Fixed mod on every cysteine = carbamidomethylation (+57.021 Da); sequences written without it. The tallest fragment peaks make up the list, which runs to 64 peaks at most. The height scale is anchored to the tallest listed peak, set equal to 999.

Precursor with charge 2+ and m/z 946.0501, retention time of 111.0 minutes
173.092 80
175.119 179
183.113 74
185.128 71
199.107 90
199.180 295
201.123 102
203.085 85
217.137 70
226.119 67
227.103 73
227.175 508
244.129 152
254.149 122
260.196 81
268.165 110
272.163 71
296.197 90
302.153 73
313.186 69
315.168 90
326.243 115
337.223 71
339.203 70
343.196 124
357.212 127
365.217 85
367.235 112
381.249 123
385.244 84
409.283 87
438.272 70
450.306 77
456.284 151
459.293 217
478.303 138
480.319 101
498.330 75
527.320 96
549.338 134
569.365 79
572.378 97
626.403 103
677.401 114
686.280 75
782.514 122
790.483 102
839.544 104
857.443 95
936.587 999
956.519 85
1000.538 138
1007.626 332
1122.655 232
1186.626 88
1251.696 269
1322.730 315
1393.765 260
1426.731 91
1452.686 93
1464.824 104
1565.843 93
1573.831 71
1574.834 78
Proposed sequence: IIVTAAAEDAPGPLLAQLK (near certain, 99%)
Theoretical neutral mass: 1890.0826 Da
Precursor error: +1.6 ppm
Cleavages seen: 13 of 18
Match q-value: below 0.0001
Precursor neutral mass: 1890.086 Da
Order not fixed by the main ion series: T4-A5, P13-L14, A16-Q17, L18-K19
Annotation:
TA internal	173.092
VT-H2O internal	183.113
LA internal	185.128
a2	199.180
VT internal	201.123
APG internal	226.119
b2	227.175
TAA internal	244.129
VTA-H2O internal	254.149
y2	260.196
GPL internal	268.165
VTA internal	272.163
LAQ internal	313.186
TAAA internal	315.168
b3	326.243
VTAA internal	343.196
PGPL internal	365.217
GPLL internal	381.249
IVTA internal	385.244
b4-H2O	409.283
y4	459.293
PGPLL internal	478.303
b5-H2O	480.319
b5	498.330
PGPLLA internal	549.338
b6	569.365
y5	572.378
y7	782.514
y8	839.544
y9	936.587
y10	1007.626
y11	1122.655
y12	1251.696
y13	1322.730
y14	1393.765
y16	1565.843

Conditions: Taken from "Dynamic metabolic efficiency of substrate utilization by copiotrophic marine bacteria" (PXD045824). Species in the dataset: Alteromonas macleodii and Ruegeria pomeroyi DSS-3. Conditions of this sample: strain: DSS-3; material: cells; medium: glucose + acetate. Cleaved with trypsin. Analysis was carried out on Orbitrap Fusion.